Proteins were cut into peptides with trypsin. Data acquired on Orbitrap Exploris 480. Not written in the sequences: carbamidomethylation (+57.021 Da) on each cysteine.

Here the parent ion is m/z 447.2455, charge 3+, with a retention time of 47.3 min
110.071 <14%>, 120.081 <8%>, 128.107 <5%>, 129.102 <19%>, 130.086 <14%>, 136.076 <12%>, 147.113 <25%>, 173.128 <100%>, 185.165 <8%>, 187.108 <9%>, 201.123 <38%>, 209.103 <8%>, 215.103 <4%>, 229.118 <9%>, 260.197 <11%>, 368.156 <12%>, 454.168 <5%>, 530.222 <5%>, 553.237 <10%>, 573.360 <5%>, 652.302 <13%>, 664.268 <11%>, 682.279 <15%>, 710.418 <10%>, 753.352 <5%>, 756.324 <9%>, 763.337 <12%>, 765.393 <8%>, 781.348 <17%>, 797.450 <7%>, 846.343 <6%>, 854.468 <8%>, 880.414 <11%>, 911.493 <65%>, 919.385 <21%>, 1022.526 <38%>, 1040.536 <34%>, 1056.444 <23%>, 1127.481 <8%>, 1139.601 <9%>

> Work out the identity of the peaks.
imm(H)	110.071
y1-H2O+	129.102
y1-NH3+	130.086
y1+	147.113
a2+	173.128
internal DV-CO	187.108
b2+	201.123
internal DV	215.103
internal VE	229.118
y2+	260.197
y5+	573.360
y6+	710.418
y7+	797.450
y8+	854.468
y9+	911.493
y10-H2O+	1022.526
y10+	1040.536
y11+	1139.601

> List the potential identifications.
#1 SIVEGGSHDVVLK (99%)

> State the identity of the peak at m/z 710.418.
m/z 710.418 corresponds to y6+, i.e. the last 6 residues (HDVVLK), charge 1+.

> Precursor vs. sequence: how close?
The theoretical m/z is 447.2454, which gives an error of +0.3 ppm.

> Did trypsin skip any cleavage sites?
No site was missed.